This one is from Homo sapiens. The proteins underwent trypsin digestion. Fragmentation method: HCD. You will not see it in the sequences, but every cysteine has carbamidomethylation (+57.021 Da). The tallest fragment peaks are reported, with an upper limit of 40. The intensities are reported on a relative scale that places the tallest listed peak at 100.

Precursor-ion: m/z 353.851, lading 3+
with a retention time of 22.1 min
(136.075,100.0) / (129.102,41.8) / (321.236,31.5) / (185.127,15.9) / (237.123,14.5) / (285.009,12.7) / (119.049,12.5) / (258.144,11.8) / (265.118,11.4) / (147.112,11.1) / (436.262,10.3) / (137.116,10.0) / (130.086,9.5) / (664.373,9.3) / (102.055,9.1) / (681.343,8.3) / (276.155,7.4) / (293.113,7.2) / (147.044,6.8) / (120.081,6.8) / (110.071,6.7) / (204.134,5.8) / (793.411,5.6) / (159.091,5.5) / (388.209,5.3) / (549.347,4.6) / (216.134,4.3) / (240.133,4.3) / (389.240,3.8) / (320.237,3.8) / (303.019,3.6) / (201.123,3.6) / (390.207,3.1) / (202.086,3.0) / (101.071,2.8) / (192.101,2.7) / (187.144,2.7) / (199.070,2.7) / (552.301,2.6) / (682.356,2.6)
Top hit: YSKEYIEK
Certainty: high, 99%
Mods: none | Share of listed intensity explained: 48% | From protein: Phosphatidylinositol 3-kinase regulatory subunit alpha (PIK3R1, P27986) | Measured neutral mass: 1058.531 Da | Order not fixed by the main ion series: Y1-K3
Labelled peaks: y1 at 147.112, y2 at 276.155, y3 at 389.240, y4 at 552.301, y5 at 681.343, y1-H2O at 129.102, y1-NH3 at 130.086, y2-H2O at 258.144, E immonium at 102.055, Y immonium at 136.075